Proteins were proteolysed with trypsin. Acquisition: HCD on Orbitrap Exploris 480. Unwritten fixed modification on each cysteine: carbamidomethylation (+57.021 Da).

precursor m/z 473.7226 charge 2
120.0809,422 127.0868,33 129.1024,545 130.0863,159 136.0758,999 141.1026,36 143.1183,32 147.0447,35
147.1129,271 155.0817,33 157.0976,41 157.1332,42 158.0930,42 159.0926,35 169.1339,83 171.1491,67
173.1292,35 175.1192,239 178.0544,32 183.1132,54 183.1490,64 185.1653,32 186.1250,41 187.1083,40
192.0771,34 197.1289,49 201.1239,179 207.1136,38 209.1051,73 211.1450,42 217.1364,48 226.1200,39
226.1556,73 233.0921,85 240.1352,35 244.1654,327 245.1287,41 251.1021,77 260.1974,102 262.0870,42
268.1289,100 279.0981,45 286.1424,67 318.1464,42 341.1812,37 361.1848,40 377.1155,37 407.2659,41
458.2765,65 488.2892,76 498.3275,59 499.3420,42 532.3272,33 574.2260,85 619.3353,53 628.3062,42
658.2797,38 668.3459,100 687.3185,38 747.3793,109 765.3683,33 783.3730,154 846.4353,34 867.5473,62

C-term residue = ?
K, that is, lysine.

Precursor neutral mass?
945.431 Da; that is (m/z − 1.00728) times 2.

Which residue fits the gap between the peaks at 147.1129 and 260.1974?
The two peaks differ by 113.0845; this matches leucine or isoleucine (L/I), residue mass 113.0841.

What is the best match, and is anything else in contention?
YDTCFLK - 98%

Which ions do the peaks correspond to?
- 136.08: immonium Y
- 129.10: y1-H2O
- 120.08: immonium F
- 147.11: y1
- 130.09: y1-NH3
- 783.37: y6
- 260.20: y2
- 668.35: y5
- 251.10: a2
- 279.10: b2
- 407.27: y3
- 377.12: internal DTC
- 765.37: y6-H2O

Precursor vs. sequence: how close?
Since the calculated m/z is 473.7206, the error works out to +4.3 ppm.